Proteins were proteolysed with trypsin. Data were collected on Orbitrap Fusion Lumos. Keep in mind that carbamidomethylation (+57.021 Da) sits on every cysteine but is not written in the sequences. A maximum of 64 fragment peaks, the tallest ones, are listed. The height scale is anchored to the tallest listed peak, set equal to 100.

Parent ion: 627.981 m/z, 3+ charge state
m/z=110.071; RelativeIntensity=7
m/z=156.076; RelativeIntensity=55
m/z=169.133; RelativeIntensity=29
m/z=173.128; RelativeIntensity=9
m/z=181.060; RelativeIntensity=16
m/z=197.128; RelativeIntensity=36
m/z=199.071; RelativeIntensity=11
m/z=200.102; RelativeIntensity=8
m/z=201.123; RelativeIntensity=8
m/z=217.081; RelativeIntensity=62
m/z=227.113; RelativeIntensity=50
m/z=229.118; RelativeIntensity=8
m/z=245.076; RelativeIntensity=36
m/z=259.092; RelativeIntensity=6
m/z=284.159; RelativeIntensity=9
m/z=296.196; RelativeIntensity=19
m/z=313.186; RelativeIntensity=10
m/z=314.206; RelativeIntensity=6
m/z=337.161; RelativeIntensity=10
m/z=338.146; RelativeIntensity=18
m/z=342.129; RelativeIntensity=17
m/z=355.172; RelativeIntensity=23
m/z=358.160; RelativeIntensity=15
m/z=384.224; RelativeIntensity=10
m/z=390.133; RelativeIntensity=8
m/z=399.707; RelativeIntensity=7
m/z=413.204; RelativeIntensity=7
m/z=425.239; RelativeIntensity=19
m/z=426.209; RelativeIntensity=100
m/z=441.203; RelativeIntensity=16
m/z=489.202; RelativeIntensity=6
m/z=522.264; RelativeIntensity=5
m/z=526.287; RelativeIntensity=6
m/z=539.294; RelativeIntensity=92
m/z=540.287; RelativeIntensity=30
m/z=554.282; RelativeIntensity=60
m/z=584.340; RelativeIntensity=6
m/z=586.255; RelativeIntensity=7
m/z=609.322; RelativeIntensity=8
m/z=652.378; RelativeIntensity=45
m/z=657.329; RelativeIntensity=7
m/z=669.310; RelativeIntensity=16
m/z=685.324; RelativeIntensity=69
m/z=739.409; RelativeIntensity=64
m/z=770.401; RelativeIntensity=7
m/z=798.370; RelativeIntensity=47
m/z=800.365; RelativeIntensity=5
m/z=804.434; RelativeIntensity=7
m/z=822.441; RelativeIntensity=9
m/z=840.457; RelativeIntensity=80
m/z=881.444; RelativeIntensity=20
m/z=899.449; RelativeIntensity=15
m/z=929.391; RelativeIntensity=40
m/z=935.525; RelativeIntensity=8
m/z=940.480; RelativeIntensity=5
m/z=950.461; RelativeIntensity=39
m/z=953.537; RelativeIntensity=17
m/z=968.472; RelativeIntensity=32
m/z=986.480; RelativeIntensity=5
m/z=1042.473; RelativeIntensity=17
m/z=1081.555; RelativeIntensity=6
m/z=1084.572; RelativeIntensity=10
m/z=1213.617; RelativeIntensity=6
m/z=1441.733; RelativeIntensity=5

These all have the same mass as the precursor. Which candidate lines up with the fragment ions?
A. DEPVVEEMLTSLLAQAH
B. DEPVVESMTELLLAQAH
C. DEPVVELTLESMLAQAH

A - DEPVVEEMLTSLLAQAH.

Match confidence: confident, 99%
Peaks accounted for: 156.076 (y1) | 227.113 (y2) | 355.172 (y3) | 426.209 (y4) | 539.294 (y5) | 652.378 (y6) | 739.409 (y7) | 840.457 (y8) | 953.537 (y9) | 1084.572 (y10) | 1213.617 (y11) | 1441.733 (y13) | 245.076 (b2) | 342.129 (b3) | 669.310 (b6) | 929.391 (b8) | 1042.473 (b9) | 337.161 (y3-H2O) | 338.146 (y3-NH3) | 822.441 (y8-H2O) | 935.525 (y9-H2O) | 217.081 (a2) | 169.133 (internal PV-CO) | 173.128 (internal SL-CO) | 197.128 (internal PV) | 200.102 (internal AQ) | 201.123 (internal SL) | 229.118 (internal VE) | 259.092 (internal EE) | 296.196 (internal PVV) | 313.186 (internal LAQ) | 314.206 (internal SLL) | 358.160 (internal VEE) | 384.224 (internal LAQA) | 390.133 (internal EEM) | 425.239 (internal EPVV) | 489.202 (internal VEEM) | 554.282 (internal PVVEE) | 685.324 (internal PVVEEM) | 110.071 (H immonium)